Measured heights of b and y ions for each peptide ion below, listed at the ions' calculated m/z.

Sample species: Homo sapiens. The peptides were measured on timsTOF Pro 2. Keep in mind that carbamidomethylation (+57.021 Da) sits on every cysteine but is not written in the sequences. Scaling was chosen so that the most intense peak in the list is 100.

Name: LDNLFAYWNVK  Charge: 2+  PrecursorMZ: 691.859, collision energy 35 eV
{343.161, 95%} = b3
{360.224, 51%} = y3
{456.245, 43%} = b4
{546.303, 40%} = y4
{674.351, 40%} = b6
{709.367, 100%} = y5
{780.404, 79%} = y6
{927.472, 73%} = y7
{1040.556, 52%} = y8

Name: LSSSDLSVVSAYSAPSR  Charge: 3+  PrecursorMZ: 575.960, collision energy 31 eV
{262.151, 71%} = y2
{419.706, 100%} = y8++
{562.291, 82%} = y11++
{603.298, 62%} = b6
{789.399, 48%} = b8
{937.474, 85%} = y9
{975.499, 80%} = b10

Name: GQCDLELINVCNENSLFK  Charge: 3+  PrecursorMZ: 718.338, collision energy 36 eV
{294.181, 53%} = y2
{461.145, 26%} = b4
{494.297, 35%} = y4
{506.232, 15%} = y8++
{574.229, 46%} = b5
{608.340, 100%} = y5
{703.272, 58%} = b6
{737.383, 39%} = y6
{790.393, 51%} = y13++
{816.356, 35%} = b7
{851.426, 63%} = y7
{929.440, 33%} = b8
{1011.456, 37%} = y8
{1224.568, 30%} = y10